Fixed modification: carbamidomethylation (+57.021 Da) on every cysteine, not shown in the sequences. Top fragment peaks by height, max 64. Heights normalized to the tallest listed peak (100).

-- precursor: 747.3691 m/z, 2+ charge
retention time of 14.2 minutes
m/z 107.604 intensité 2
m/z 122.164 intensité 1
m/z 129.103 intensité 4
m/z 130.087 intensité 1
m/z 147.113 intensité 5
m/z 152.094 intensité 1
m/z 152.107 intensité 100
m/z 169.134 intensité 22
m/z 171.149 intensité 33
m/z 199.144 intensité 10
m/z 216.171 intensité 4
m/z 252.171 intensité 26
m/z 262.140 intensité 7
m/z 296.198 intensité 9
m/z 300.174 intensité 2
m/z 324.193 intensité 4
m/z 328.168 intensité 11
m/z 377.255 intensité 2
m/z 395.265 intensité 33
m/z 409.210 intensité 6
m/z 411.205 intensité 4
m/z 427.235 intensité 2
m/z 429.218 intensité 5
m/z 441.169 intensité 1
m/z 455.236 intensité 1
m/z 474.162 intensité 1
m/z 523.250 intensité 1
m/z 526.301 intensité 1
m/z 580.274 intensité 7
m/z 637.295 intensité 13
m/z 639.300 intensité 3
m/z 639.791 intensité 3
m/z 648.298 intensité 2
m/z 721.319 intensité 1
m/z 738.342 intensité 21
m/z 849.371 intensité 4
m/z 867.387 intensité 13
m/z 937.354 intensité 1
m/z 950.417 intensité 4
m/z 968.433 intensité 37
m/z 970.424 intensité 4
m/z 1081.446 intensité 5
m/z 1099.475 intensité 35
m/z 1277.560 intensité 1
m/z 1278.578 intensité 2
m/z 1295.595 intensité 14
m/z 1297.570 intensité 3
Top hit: VVK[Crotonyl]MTETGGNFDK
Certainty: 99%
Formula: C65H104N16O22S
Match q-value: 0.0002
Protein: 3-hydroxydecanoyl-[acyl-carrier-protein] dehydratase (fabA, P0A6Q4)
Protein's organism: Escherichia coli
Observed mass: 1492.724 Da
Residues the ladder does not order: none
Assignments: y1-H2O = 129.103, y1-NH3 = 130.087, y1 = 147.113, a2 = 171.149, b2 = 199.144, y2 = 262.140, internal VK[Crotonyl] = 296.198, internal K[Crotonyl]M-CO = 300.174, internal K[Crotonyl]M = 328.168, b3-H2O = 377.255, b3 = 395.265, y3 = 409.210, internal K[Crotonyl]MT-H2O = 411.205, internal VK[Crotonyl]M = 427.235, internal K[Crotonyl]MT = 429.218, y4 = 523.250, b4 = 526.301, y5 = 580.274, y6 = 637.295, y11-H2O++ = 639.300, y11-NH3++ = 639.791, y11++ = 648.298, y7-NH3 = 721.319, y7 = 738.342, y8-H2O = 849.371, y8 = 867.387, y9-H2O = 950.417, y9 = 968.433, y10 = 1099.475, y11-NH3 = 1278.578, y11 = 1295.595

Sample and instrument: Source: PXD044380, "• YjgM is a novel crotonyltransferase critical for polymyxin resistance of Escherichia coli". Taxon: Escherichia coli. Conditions of this sample: material: whole-cell protein; genotype: wild type; extract: crotonyl-lysine peptide enrichment. Proteins were subjected to digestion with trypsin. Spectra from Q Exactive, fragmentation method HCD.